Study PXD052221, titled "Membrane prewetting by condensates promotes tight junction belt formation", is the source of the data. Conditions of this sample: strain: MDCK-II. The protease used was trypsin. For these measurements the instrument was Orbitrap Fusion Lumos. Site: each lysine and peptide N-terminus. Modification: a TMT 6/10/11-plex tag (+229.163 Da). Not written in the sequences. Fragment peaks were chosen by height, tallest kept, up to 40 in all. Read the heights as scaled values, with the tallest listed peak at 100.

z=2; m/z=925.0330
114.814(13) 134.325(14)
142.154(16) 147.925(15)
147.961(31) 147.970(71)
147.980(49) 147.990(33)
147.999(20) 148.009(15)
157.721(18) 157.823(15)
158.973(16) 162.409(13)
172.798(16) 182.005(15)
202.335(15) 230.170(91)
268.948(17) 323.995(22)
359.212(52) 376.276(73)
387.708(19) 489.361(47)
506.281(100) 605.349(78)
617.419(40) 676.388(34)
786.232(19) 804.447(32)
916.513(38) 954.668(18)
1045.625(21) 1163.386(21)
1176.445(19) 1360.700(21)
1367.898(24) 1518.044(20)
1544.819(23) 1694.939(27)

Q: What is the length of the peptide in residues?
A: 12 residues in total.

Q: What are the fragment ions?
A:
* 376.276 = y1
* 489.361 = y2
* 617.419 = y3
* 1045.625 = y7
* 359.212 = b1
* 506.281 = b2
* 605.349 = b3
* 676.388 = b4
* 804.447 = b5
* 1360.700 = b10
* 916.513 = precursor-NH3++
* 230.170 = intact tag

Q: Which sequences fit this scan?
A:
* EFVAQNNTVQIK	99%